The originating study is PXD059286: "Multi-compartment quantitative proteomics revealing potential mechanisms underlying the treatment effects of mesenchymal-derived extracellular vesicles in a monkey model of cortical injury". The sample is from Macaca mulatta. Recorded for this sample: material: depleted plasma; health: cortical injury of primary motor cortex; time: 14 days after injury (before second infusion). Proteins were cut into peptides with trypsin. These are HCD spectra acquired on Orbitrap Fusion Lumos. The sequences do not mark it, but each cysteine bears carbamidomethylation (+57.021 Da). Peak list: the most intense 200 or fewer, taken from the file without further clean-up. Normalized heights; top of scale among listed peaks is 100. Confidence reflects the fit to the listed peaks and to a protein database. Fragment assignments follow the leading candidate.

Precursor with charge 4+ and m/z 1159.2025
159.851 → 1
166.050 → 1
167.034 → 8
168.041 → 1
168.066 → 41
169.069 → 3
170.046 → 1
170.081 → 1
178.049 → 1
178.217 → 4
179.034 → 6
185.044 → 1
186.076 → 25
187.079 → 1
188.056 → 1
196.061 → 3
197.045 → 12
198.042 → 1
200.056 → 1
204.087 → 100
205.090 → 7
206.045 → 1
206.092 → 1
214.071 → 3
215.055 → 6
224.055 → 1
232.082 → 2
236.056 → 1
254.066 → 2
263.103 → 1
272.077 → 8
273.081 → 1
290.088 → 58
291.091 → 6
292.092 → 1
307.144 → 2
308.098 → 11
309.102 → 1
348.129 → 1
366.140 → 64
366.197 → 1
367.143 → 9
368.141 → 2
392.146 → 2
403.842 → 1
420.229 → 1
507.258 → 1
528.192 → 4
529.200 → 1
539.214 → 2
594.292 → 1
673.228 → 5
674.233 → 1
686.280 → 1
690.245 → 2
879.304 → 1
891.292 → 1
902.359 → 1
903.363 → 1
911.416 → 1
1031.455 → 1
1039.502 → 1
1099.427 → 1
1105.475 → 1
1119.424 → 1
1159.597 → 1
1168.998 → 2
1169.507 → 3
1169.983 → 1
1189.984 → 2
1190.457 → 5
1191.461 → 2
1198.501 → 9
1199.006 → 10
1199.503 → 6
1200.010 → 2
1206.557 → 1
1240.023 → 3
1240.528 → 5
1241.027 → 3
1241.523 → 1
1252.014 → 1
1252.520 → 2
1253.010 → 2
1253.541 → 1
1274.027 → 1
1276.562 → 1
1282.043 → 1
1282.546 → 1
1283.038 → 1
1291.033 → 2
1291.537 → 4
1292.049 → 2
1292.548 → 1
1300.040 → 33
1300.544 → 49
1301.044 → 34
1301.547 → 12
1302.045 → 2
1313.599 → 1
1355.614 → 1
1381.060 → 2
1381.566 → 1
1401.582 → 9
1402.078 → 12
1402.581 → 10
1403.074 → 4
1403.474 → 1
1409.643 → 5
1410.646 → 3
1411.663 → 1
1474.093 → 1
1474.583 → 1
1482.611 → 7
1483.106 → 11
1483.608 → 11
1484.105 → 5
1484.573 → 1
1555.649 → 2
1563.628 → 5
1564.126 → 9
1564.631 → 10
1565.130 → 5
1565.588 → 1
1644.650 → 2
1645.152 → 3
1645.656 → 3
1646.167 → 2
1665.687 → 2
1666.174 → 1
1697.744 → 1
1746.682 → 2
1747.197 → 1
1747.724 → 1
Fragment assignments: y2 at 307.14 | y4 at 507.26 | b2 at 263.10 | b3 at 392.15 | b4 at 539.21 | b5 at 686.28 | b7 at 902.36 | b9 at 1119.42 | b10 at 1190.46 | HexNAc-2H2O oxonium at 168.07 | HexNAc-H2O oxonium at 186.08 | HexNAc oxonium at 204.09 | NeuGc-H2O oxonium at 290.09 | NeuGc oxonium at 308.10 | HexHexNAc oxonium at 366.14 | Hex2HexNAc oxonium at 528.19 | Y0++ at 1198.50 | Y1++ at 1300.04 | Y2++ at 1401.58 | Y3++ at 1482.61 | Y4++ at 1563.63 | Y5++ at 1644.65 | HexNAc-2H2O oxonium isotope at 169.07 | HexNAc-H2O oxonium isotope at 187.08 | HexNAc oxonium isotope at 205.09 | HexNAc oxonium 2nd isotope at 206.09 | NeuGc-H2O oxonium isotope at 291.09 | NeuGc-H2O oxonium 2nd isotope at 292.09 | NeuGc oxonium isotope at 309.10 | HexHexNAc oxonium isotope at 367.14 | Hex2HexNAc oxonium isotope at 529.20 | b7 isotope at 903.36 | b10 isotope at 1191.46 | Y0++ isotope at 1199.01 | Y0++ 2nd isotope at 1199.50 | Y0++ 3rd isotope at 1200.01 | Y1++ isotope at 1300.54 | Y1++ 2nd isotope at 1301.04 | Y1++ 3rd isotope at 1301.55 | Y2++ isotope at 1402.08 | Y2++ 2nd isotope at 1402.58 | Y2++ 3rd isotope at 1403.07 | Y3++ isotope at 1483.11 | Y3++ 2nd isotope at 1483.61 | Y3++ 3rd isotope at 1484.11 | Y4++ isotope at 1564.13 | Y4++ 2nd isotope at 1564.63 | Y4++ 3rd isotope at 1565.13 | Y5++ isotope at 1645.15 | Y5++ 2nd isotope at 1645.66 | Y5++ 3rd isotope at 1646.17
Possible identities:
* FDEFFSEGCAPGSEKN(HexNAc4Hex5NeuGc2)SSLCK with an M+1 precursor	90%
Modified residues: an N-glycan of composition HexNAc4Hex5NeuGc2 on N16
Calculated mass: 4631.7719 Da
Share of listed intensity explained: 79%
Measured neutral mass: 4632.781 Da (M+1 peak)